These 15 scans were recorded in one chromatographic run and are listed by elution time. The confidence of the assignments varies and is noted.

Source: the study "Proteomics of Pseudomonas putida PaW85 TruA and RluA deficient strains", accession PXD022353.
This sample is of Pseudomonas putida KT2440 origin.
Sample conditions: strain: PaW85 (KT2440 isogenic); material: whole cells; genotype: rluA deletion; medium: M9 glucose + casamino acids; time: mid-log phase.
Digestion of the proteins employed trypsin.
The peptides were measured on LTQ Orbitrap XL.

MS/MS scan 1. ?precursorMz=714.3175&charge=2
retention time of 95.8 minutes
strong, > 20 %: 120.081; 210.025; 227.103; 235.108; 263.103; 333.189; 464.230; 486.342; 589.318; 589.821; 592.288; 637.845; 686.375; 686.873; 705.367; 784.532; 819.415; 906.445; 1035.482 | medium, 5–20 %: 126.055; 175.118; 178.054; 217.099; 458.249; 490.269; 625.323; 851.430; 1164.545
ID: FDEESNLQMASR via the M+1 peak - 99%
Peak annotations:
120.08 → imm(F)
906.45 → y8
263.10 → b2
592.29 → y5
464.23 → y4
235.11 → a2
819.42 → y7
333.19 → y3
1035.48 → y9
705.37 → y6
175.12 → y1
1164.55 → y10

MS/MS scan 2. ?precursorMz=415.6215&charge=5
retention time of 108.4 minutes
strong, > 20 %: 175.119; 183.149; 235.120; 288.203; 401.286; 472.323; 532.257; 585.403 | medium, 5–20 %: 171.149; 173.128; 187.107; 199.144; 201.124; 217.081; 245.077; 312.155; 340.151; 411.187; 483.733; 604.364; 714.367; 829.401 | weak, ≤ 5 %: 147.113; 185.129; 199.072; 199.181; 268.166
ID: IASITDVTPIPHN[Deamidated]GC[Carbamidomethyl]RPPK - 90%
Peak annotations:
532.26 → y9^2
829.40 → y7
483.73 → y8^2
714.37 → y6
185.13 → b2
147.11 → y1

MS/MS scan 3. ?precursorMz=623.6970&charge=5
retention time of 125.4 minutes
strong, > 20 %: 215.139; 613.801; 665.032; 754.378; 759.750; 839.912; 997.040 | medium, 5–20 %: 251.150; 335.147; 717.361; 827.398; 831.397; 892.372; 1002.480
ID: LHGDLHPGNLMHRDEVYHVVDLDDC[Carbamidomethyl]R via the M+2 peak - 25%
Peak annotations:
892.37 → y7
335.15 → y2
251.15 → b2

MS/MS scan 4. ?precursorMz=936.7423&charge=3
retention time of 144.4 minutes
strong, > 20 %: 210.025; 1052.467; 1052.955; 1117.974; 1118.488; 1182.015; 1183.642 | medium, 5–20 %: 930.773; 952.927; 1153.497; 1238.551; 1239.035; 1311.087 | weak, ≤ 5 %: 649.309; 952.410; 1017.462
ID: GMGSLGAMAQ[Deamidated]AQGSSDRYFQDSSAGAEK - 40% / GMGSLGAMAQAQGSSDRYFQ[Deamidated]DSSAGAEK - 20% / GMGSLGAMAQAQ[Deamidated]GSSDRYFQDSSAGAEK - 20%
Positional isomers that this scan does not fully resolve.
Peak annotations (first sequence):
1182.02 → y23^2
1052.47 → y20^2
1117.97 → y21^2
1153.50 → y22^2
1238.55 → y24^2
952.41 → y18^2
649.31 → y7

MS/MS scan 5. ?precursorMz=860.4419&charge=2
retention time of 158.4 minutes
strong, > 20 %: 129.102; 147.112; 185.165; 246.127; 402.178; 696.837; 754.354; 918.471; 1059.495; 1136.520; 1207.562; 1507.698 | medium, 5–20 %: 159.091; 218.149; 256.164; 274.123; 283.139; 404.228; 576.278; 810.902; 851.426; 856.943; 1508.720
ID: VIN[Deamidated]GKAGMQIMGDWAK - 90%
Peak annotations:
754.35 → y14^2
129.10 → y1-18
1207.56 → y11
185.17 → a2
696.84 → y13^2
1136.52 → y10
1507.70 → y14
147.11 → y1
404.23 → y3
810.90 → y15^2
218.15 → y2
576.28 → y5
159.09 → imm(W)
851.43 → prec-18^2

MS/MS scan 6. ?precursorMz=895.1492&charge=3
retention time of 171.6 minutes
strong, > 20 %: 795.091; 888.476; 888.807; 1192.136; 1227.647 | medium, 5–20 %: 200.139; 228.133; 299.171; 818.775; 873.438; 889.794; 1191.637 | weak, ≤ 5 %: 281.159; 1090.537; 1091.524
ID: QVAPADKIIGVAQGDKEMVDVVGWR via the M+2 peak - 60%
Peak annotations:
888.81 → prec-17^3
888.48 → prec-18^3
1192.14 → y22^2
795.09 → y22^3
1227.65 → y23^2
200.14 → a2
228.13 → b2
299.17 → b3
873.44 → y16^2
1090.54 → y9
281.16 → b3-18

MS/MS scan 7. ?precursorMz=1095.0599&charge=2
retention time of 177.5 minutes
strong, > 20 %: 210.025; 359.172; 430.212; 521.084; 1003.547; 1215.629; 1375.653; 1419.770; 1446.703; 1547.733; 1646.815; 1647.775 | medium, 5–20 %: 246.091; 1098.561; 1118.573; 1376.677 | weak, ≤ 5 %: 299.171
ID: MNIAIVTAC[Carbamidomethyl]PN[Deamidated]GQVSSVLSAR - 98%
Peak annotations:
1215.63 → y12
1547.73 → y15
1375.65 → y13
430.21 → b4
1646.82 → y16
1003.55 → y10
1446.70 → y14
359.17 → b3
1118.57 → y11
246.09 → b2
299.17 → internal NIA

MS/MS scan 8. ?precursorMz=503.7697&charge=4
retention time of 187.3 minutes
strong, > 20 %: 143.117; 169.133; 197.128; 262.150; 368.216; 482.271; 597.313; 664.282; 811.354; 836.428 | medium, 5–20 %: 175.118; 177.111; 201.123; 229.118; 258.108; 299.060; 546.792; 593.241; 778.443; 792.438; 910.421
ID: LSKDDFLTELDALGYRR - 70% / LSKNDFLTELDALGYRR via the M+1 peak - 20%
More than one sequence is compatible with the scan.
Peak annotations (first sequence):
597.31 → y10^2
368.22 → y6^2
482.27 → y8^2
546.79 → y9^2
201.12 → b2
175.12 → y1

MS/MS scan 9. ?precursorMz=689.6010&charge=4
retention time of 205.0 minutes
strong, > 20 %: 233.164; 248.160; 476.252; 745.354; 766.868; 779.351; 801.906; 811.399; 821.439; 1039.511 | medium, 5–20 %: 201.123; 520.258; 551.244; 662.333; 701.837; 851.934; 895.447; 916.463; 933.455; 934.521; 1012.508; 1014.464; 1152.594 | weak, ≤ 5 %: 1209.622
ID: FLKN[Deamidated]GSYLDLLSSTTTHNVWPMTK via the M+1 peak - 90%
Peak annotations:
745.35 → y13^2
476.25 → y4
1039.51 → b9
801.91 → y14^2
811.40 → b7
233.16 → a2
248.16 → y2
520.26 → b9^2
1152.59 → b10
701.84 → y12^2
662.33 → y5
1012.51 → y8
201.12 → internal LS

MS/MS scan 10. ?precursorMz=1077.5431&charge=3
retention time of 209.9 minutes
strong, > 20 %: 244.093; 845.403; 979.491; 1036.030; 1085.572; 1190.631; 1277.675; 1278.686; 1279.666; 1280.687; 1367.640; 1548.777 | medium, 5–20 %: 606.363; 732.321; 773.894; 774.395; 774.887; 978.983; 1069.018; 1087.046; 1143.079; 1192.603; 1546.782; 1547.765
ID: SQPAPLNLPVPPHSYETDDIIVIGVDQENA via the M+2 peak - 30% / SQPAPLNLPVPPHSYESDEIIVIGVDQENA via the M+2 peak - 25%
More than one sequence is compatible with the scan.
Peak annotations (first sequence):
1277.68 → b24^2
845.40 → y8
1143.08 → b21^2
732.32 → y7
606.36 → internal PAPLNL
1192.60 → b22^2

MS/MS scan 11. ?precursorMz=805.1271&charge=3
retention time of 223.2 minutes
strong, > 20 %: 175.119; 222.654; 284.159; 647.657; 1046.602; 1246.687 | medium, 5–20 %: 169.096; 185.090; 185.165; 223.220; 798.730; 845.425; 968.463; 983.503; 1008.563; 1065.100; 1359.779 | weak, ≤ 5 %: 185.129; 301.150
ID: SPVIELDGKIIAESGSITEVLIK via the M+2 peak - 60%
Peak annotations:
284.16 → b3
1046.60 → y10
1246.69 → y12
1359.78 → y13
185.09 → b2
185.13 → internal IA
301.15 → internal DGK

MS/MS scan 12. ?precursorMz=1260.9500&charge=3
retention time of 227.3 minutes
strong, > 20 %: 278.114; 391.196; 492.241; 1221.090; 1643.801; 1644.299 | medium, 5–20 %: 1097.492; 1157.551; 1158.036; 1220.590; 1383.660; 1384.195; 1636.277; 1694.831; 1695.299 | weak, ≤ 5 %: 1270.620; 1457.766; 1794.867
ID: YNITPEFFVQVGAFEQNPSNLETGN[Deamidated]GFKLSGSGTK via the M+2 peak - 50%
Peak annotations:
1644.30 → y31^2
278.11 → b2
1221.09 → y24^2
391.20 → b3
492.24 → b4
1694.83 → y32^2
1384.20 → y27^2
1383.66 → y14
1270.62 → y25^2
1794.87 → y18

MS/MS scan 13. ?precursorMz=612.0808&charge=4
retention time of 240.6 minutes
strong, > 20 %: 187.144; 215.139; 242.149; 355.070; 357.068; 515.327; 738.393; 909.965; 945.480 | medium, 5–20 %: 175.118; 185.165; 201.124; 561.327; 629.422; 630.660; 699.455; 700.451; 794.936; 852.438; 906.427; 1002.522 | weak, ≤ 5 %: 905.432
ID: GAIVTLADDIEATLKASEISRDR via the M+1 peak - 85%
Peak annotations:
945.48 → y17^2
187.14 → internal TL-28
909.97 → y16^2
242.15 → b3
738.39 → y13^2
215.14 → internal TL
794.94 → y14^2
852.44 → y15^2
175.12 → y1
201.12 → internal VT
630.66 → y17^3

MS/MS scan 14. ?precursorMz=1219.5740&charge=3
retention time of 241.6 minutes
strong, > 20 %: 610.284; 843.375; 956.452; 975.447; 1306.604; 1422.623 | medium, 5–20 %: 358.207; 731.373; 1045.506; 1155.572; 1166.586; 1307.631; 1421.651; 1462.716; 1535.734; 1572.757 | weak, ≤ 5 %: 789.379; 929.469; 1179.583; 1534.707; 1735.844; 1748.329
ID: ADDRAWQLPLFEEYQEQLDSPFADM[Oxidation]GNIGGPK via the M+3 peak - 90%
Peak annotations:
956.45 → b8
1306.60 → y13
843.38 → b7
610.28 → y12^2
975.45 → y10
1421.65 → y14
1166.59 → b10
358.21 → y4
1155.57 → y12-64
1534.71 → y15
789.38 → y8

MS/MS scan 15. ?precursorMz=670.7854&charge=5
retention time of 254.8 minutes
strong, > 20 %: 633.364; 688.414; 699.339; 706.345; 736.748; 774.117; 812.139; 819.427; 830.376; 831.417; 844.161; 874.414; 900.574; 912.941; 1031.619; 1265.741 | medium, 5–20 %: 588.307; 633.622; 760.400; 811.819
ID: M[Oxidation]KTTLDLPLLPLRDVVVYPHMVIPLFVGR via the M+1 peak - 70% / M[Oxidation]KSTIELPLLPLRDVVVYPHMVIPLFVGR via the M+1 peak - 20%
More than one sequence is compatible with the scan.
Peak annotations (first sequence):
688.41 → y6
844.16 → y22^3
706.35 → b6
819.43 → b7
1265.74 → y11
1031.62 → y9
900.57 → y8
774.12 → y20^3
633.36 → y11^2
811.82 → y21^3